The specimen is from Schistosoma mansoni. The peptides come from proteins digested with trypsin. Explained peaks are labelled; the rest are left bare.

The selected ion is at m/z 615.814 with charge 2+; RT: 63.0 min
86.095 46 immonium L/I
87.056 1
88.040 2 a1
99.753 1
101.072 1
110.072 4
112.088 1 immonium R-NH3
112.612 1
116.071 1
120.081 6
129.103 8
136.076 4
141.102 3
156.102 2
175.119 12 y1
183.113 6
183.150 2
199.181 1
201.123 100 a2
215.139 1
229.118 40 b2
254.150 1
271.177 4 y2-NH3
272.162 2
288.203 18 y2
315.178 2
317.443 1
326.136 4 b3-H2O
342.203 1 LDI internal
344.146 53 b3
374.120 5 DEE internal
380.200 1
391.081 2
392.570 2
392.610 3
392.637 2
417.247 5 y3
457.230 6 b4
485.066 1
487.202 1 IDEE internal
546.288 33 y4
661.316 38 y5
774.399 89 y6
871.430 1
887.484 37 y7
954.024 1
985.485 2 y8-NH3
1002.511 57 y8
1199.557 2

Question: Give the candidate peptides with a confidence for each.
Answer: DLDIIDEELR
Confidence: confident, 99%

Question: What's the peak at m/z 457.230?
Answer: Peak at m/z 457.230, assigned b4: the first 4 residues (DLDI), charge 1+.